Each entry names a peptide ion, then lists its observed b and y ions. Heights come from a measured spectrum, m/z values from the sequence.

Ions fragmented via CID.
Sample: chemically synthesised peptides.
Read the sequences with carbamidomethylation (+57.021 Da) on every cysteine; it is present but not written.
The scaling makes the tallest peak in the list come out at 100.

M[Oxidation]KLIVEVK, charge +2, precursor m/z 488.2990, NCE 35
147.113 7 y1
246.181 72 y2
276.138 26 b2
365.712 4 b6++
375.224 9 y3
389.222 34 b3
415.246 4 b7++
474.292 28 y4
502.306 12 b4
587.376 69 y5
601.374 10 b5
700.460 100 y6
730.417 87 b6
828.555 5 y7
829.485 24 b7

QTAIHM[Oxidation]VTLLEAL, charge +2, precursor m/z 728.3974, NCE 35
332.182 5 y3
399.202 2 b7++
445.266 9 y4
506.268 6 b9++
551.294 1 b5
558.350 5 y5
562.810 17 b10++
578.326 2 y10++
613.844 11 y11++
627.332 74 b11++
659.397 6 y6
662.850 100 b12++
664.368 11 y12++
698.329 3 b6
797.397 8 b7
898.445 6 b8
1011.529 25 b9
1042.560 2 y9
1124.613 24 b10
1226.681 2 y11
1253.656 3 b11

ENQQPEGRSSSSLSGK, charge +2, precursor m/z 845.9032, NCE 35
291.166 14 y3
372.151 6 b3
404.250 3 y4
483.254 6 y10++
491.282 6 y5
500.210 6 b4
578.314 6 y6
596.302 14 y12++
660.331 6 y13++
665.346 6 y7
700.824 3 b13++
724.360 14 y14++
726.305 6 b6
752.378 8 y8
772.850 6 b15++
781.382 50 y15++
939.428 6 b8
965.501 31 y10
1026.460 6 b9
1094.544 6 y11
1113.492 6 b10
1191.596 100 y12
1200.524 6 b11
1287.556 8 b12
1319.655 8 y13
1400.640 25 b13
1487.672 17 b14
1544.694 8 b15

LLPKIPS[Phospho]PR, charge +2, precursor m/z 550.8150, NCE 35
175.119 3 y1
226.665 6 b4++
227.175 4 b2
272.172 31 y2
324.228 1 b3
389.205 27 y6++
415.233 2 b7++
437.731 100 y7++
439.170 5 y3
452.323 3 b4
463.759 2 b8++
494.273 11 y8++
536.223 21 y4
565.407 8 b5
649.307 4 y5
662.460 1 b6
777.402 1 y6
829.458 7 b7
874.455 15 y7

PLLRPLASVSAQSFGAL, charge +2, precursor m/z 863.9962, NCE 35
324.228 2 b3
407.229 4 y4
474.305 4 b9++
480.329 14 b4
494.261 5 y5
517.821 2 b10++
553.340 2 b11++
617.369 8 b12++
622.320 4 y6
660.885 12 b13++
690.466 9 b6
693.357 9 y7
702.386 3 y14++
734.420 16 b14++
758.928 6 y15++
761.503 16 b7
762.930 18 b15++
780.389 22 y8
798.449 100 b16++
815.470 4 y16++
848.535 8 b8
879.457 1 y9
947.604 29 b9
966.489 5 y10
1034.636 11 b10
1037.526 4 y11
1105.673 15 b11
1233.731 25 b12
1247.663 6 y13
1320.763 11 b13
1403.764 2 y14
1467.832 3 b14

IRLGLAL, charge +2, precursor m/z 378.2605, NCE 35
132.102 25 y1
203.139 23 y2
270.192 22 b2
312.713 17 b6++
316.223 2 y3
440.298 2 b4
486.329 26 y5
553.382 33 b5
624.419 100 b6
642.430 2 y6

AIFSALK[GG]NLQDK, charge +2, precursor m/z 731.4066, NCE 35
262.140 13 y2
332.197 4 b3
390.198 15 y3
419.229 6 b4
430.235 1 y6++
486.777 4 y7++
490.266 12 b5
503.282 16 y4
522.296 5 y8++
536.811 1 b9++
565.812 20 y9++
600.840 1 b10++
603.350 20 b6
617.325 70 y5
639.346 100 y10++
658.354 2 b11++
695.888 4 y11++
845.488 34 b7
859.463 59 y6
959.531 6 b8
972.547 44 y7
1043.584 22 y8
1072.615 18 b9
1130.616 22 y9
1200.674 16 b10
1277.685 8 y10
1315.700 10 b11

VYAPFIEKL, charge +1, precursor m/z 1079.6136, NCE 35
389.239 4 y3
502.324 6 y4
578.297 5 b5
649.392 4 y5
691.381 28 b6
746.445 100 y6
817.482 35 y7
820.424 38 b7
948.519 28 b8
980.545 2 y8

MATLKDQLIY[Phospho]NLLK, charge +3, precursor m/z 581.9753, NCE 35
187.144 2 y3++
203.085 13 b2
244.166 2 y4++
260.197 4 y2
304.133 4 b3
373.281 1 y3
417.217 3 b4
422.222 21 y6++
451.244 7 b8++
478.764 10 y7++
487.324 10 y4
507.786 3 b9++
542.794 5 y8++
545.312 8 b5
600.307 3 y9++
629.301 2 b10++
660.339 3 b6
664.355 16 y10++
686.323 3 b11++
720.897 27 y11++
730.354 33 y5
742.865 2 b12++
771.421 100 y12++
788.397 8 b7
799.407 10 b13++
806.939 68 y13++
843.438 18 y6
901.481 9 b8
956.522 2 y7

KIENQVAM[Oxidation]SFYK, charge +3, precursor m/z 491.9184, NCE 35
147.113 1 y1
242.186 1 b2
243.140 1 b4++
307.169 22 b5++
310.176 3 y2
346.160 5 y5++
356.703 58 b6++
371.229 4 b3
381.678 20 y6++
392.222 22 b7++
431.212 8 y7++
457.245 4 y3
465.739 12 b8++
485.272 17 b4
509.255 2 b9++
544.277 10 y4
552.263 6 y9++
582.790 2 b10++
613.330 55 b5
616.784 2 y10++
664.321 10 b11++
673.326 3 y11++
691.312 26 y5
712.399 11 b6
762.349 100 y6
783.436 2 b7
861.417 10 y7

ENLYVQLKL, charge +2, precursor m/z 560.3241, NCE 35
244.093 8 b2
260.197 19 y2
300.708 2 y5++
357.177 10 b3
373.281 21 y3
382.239 4 y6++
438.781 21 y7++
494.777 100 b8++
501.340 60 y4
520.240 12 b4
600.408 37 y5
619.309 8 b5
747.367 6 b6
763.471 25 y6
860.451 21 b7
876.555 17 y7
988.546 15 b8
990.598 2 y8